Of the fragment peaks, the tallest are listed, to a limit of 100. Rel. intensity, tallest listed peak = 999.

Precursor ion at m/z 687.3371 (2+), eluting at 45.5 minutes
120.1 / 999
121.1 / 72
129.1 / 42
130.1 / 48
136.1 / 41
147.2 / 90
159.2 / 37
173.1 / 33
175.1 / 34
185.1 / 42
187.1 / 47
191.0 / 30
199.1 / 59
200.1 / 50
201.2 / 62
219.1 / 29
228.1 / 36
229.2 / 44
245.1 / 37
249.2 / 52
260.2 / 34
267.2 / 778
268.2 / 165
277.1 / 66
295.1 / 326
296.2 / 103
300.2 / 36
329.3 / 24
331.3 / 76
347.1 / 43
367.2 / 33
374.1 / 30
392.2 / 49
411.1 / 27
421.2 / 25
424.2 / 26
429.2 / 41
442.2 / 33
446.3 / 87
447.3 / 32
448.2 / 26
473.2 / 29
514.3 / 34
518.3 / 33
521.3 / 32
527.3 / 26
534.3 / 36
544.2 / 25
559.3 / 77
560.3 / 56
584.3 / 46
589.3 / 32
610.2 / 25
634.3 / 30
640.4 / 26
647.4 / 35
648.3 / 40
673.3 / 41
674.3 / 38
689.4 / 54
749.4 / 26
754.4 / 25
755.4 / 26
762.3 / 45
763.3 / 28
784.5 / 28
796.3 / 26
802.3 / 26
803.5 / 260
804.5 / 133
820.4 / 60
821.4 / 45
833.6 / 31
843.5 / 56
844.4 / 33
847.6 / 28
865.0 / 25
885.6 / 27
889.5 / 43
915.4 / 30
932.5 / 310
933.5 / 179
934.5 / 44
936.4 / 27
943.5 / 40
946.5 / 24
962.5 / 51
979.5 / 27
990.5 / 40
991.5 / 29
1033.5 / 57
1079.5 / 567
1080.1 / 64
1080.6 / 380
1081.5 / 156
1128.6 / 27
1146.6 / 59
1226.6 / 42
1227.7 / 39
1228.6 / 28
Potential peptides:
* FFFEDELDAIK: very high, 99%
Modifications: none
Explained intensity: 42%
Bonds covered: 9 of 10
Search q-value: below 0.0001
Neutral mass: 1372.660 Da
Marked peaks: {"267.2": "a2", "1079.5": "y9", "295.1": "b2", "932.5": "y8", "803.5": "y7", "933.5": "y8 M+1", "804.5": "y7 M+1", "147.2": "y1", "446.3": "y4", "559.3": "y5", "331.3": "y3", "277.1": "b2-H2O", "130.1": "y1-NH3", "1226.6": "y10", "129.1": "y1-H2O", "429.2": "y4-NH3", "260.2": "y2", "442.2": "b3", "447.3": "y4 M+1", "915.4": "y8-NH3", "424.2": "b3-H2O"}

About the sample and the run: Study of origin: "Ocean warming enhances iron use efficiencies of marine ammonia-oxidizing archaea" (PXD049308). Derived from Nitrosopumilus maritimus SCM1. Recorded for this sample: strain: SCM1; material: whole cells; medium: trace metal clean medium with 1 mM ammonia. Enzyme used for proteolysis: trypsin. Instrument = Orbitrap Fusion. Fragment tolerance: 0.5 m/z.